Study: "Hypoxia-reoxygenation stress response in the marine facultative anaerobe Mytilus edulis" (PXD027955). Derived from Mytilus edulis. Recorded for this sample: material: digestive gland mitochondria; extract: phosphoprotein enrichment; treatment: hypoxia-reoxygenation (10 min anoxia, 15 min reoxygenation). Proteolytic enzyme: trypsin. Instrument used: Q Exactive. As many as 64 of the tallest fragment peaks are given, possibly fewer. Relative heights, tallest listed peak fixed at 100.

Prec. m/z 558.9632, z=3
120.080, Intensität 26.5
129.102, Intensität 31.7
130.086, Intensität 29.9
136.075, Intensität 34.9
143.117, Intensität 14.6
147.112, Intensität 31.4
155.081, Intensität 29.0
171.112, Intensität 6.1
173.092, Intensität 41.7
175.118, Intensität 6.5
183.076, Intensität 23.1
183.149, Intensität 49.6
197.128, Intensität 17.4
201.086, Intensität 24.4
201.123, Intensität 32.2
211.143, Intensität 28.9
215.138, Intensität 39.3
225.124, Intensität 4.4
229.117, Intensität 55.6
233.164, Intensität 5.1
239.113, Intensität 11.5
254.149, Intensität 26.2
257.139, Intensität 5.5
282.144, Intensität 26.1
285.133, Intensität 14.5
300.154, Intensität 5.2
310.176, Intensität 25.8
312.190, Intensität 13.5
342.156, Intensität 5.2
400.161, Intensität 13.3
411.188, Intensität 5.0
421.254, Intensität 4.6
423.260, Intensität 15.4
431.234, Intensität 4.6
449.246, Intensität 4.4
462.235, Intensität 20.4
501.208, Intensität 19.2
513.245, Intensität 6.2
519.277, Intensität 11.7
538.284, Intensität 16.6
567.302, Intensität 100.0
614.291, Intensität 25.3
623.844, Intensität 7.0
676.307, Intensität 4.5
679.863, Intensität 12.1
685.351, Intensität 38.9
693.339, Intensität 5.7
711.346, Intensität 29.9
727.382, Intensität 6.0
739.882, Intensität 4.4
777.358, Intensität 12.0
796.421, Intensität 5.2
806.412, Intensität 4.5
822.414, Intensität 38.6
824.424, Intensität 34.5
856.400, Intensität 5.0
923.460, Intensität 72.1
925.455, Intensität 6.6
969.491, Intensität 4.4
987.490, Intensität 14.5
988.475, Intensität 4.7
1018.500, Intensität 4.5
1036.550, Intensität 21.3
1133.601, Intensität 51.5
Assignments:
120.080,imm(F)
129.102,y1-H2O
130.086,y1-NH3
136.075,imm(Y)
143.117,AV-CO internal
147.112,y1
171.112,AV internal
173.092,a2
183.076,b2-H2O
183.149,LP-CO internal
197.128,LT-H2O internal
201.086,b2
201.123,VE-CO internal
211.143,LP internal
215.138,LT internal
229.117,VE internal
239.113,TH internal
257.139,HF-CO internal
282.144,b3-H2O
285.133,HF internal
300.154,b3
310.176,y2
312.190,PLT internal
400.161,HFD internal
411.188,b4-H2O
423.260,y3
462.235,y7^2
501.208,THFD internal
513.245,HFDL internal
538.284,y4
567.302,y9^2
623.844,y10^2
685.351,y5
711.346,PLTHFD internal
822.414,y6
923.460,y7
1036.550,y8
1133.601,y9
Leading candidate: EAVELPLTHFDLYK (confident, 99%)
PTMs: none
Mass error: +0.8 ppm
Matched intensity: 80%
Bond coverage: 12 of 13
Protein match: 26S proteasome regulatory subunit 6B (MEDL_19570, A0A8S3R7C5)
Location: 167-180
Measured neutral mass: 1673.868 Da
Residues whose order the peaks leave open: E1-A2